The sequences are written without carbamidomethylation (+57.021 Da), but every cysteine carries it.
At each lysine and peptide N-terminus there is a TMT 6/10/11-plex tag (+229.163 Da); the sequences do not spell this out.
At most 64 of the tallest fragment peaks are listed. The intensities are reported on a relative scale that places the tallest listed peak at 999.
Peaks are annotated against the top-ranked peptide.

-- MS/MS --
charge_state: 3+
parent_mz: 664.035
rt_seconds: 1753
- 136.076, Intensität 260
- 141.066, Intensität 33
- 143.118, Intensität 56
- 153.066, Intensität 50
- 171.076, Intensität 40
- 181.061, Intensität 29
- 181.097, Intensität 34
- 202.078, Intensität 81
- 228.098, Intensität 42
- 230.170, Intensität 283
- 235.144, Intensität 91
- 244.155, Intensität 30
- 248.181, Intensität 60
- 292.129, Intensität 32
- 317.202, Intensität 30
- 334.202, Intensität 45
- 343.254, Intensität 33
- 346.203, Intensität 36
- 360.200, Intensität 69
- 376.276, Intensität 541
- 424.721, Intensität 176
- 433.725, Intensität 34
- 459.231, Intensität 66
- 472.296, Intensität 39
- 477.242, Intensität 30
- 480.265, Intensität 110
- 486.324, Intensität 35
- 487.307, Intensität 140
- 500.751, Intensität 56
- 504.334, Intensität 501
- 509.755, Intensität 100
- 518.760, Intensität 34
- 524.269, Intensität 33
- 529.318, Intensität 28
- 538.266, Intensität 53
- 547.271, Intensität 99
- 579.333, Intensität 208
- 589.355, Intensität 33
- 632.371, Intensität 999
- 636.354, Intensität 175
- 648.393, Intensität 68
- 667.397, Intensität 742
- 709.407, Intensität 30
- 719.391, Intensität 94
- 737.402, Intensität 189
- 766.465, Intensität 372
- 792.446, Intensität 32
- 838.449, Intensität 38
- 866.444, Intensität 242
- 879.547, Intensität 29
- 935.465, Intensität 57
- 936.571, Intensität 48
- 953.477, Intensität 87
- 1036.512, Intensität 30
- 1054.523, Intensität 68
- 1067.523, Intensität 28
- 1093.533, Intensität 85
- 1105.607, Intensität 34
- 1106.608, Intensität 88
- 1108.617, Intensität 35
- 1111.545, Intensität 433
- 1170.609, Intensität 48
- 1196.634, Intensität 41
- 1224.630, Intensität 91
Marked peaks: 376.276 (y1 +K), 504.334 (y2 +Q), 667.397 (y3 +Y), 334.202 (y3²⁺), 766.465 (y4 +V), 879.547 (y5 +I), 936.571 (y6 +G), 317.202 (b1 +S), 480.265 (b2 +Y), 579.333 (b3 +V), 636.354 (b4 +G), 737.402 (b5 +T), 866.444 (b6 +E), 953.477 (b7 +S), 1054.523 (b8 +T), 1111.545 (b9 +G), 1224.630 (b10 +I), 486.324 (y2-H2O), 487.307 (y2-NH3), 244.155 (y2-NH3²⁺), 719.391 (b5-H2O), 935.465 (b7-H2O), 1036.512 (b8-H2O), 1093.533 (b9-H2O), 709.407 (a5), 838.449 (a6), 1196.634 (a10), 292.129 (int(YQ)), 136.076 (imm Y), 230.170 (cleaved tag)
Likeliest peptide: SYVGTESTGIVYQK 99%
Monoisotopic mass: 1989.0825 Da
Explained intensity: 65%
Backbone bonds with an ion: 13 of 13
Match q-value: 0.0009
Observed mass: 1989.083 Da
Specificity: one end was not made by the enzyme
Order not fixed by the main ion series: none

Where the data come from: In terms of species, the sample is from Chryseobacterium sp. P567. Peptides were produced with trypsin as the protease. Instrument: Orbitrap Exploris 480; fragmentation: HCD.